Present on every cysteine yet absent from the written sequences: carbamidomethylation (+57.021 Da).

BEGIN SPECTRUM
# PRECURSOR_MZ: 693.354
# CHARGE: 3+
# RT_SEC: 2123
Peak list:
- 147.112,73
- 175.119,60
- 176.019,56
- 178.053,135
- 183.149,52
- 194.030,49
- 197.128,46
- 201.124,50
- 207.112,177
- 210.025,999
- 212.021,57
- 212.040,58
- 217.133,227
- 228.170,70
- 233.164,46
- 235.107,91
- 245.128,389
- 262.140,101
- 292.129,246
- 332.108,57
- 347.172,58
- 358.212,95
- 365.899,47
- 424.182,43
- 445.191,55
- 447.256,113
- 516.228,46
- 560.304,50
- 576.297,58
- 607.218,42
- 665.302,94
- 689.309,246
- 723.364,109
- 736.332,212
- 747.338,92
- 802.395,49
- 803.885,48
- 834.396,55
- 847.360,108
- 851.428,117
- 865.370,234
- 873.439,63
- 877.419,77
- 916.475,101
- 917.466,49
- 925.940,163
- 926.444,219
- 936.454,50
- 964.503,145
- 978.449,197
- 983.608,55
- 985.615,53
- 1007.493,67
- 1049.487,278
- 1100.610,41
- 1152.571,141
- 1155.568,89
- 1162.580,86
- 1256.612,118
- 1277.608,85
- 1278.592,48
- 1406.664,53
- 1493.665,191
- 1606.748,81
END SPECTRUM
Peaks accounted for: 147.112 -> y1, 262.140 -> y2, 447.256 -> y4, 576.297 -> y5, 736.332 -> y6, 865.370 -> y7, 978.449 -> y8, 1049.487 -> y9, 1162.580 -> y10, 1277.608 -> y11, 1406.664 -> y12, 1493.665 -> y13, 747.338 -> y13^2, 1606.748 -> y14, 803.885 -> y14^2, 877.419 -> y15^2, 925.940 -> y16^2, 228.170 -> b2, 916.475 -> b8, 1100.610 -> b10, 847.360 -> y7-18, 424.182 -> y7-18^2, 332.108 -> int SED, 358.212 -> int PFI, 445.191 -> int ISED, 689.309 -> int PFISED, 926.444 -> y16^2 M+1
Candidate: KVPFISEDIALECEGKDK
Estimated confidence: near certain
Not ruled out: none in contention
Formula: C91H148N22O31S; Calculated monoisotopic mass: 2077.0402 Da; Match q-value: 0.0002; Protein match: Photosystem I reaction center subunit N, chloroplastic (PSAN, P49107); Protein's organism: Arabidopsis thaliana; Precursor neutral mass: 2077.040 Da

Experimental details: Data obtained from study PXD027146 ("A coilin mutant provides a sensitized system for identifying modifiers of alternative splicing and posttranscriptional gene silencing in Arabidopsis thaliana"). Sample source (organism): Arabidopsis thaliana. enzyme=trypsin. Fragmentation: HCD; instrument: Q Exactive.